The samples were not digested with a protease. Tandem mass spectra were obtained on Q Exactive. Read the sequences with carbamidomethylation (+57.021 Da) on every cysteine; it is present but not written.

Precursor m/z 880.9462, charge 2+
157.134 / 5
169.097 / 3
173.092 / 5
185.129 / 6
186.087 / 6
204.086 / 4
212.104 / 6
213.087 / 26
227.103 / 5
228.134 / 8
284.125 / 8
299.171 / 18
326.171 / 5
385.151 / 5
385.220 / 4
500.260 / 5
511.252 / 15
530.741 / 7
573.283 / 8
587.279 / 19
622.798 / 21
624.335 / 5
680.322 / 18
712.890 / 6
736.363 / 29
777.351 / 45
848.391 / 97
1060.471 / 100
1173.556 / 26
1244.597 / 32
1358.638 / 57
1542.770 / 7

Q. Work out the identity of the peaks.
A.
385.220	b3
777.351	b6
848.391	b7
1060.471	b9
530.741	b9++
1173.556	b10
587.279	b10++
1244.597	b11
622.798	b11++
1358.638	b12
736.363	b13++
1542.770	b14
157.134	internal-IA-CO
169.097	internal-AP
185.129	internal-IA
186.087	internal-AN
213.087	internal-PD
228.134	internal-NI
284.125	internal-DAP
299.171	internal-IAN
326.171	internal-PDI
511.252	internal-PDIAN
624.335	internal-PDIANI

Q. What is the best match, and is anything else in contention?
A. RLDNYDAPDIANIAIS
How sure: almost certain
Other contenders: none in contention

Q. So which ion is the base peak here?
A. The annotation at m/z 1060.471 is b9, which stands for the first 9 residues (RLDNYDAPD), charge 1+.

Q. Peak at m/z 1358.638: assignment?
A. The ion b12 accounts for m/z 1358.638: the first 12 residues (RLDNYDAPDIAN), charge 1+.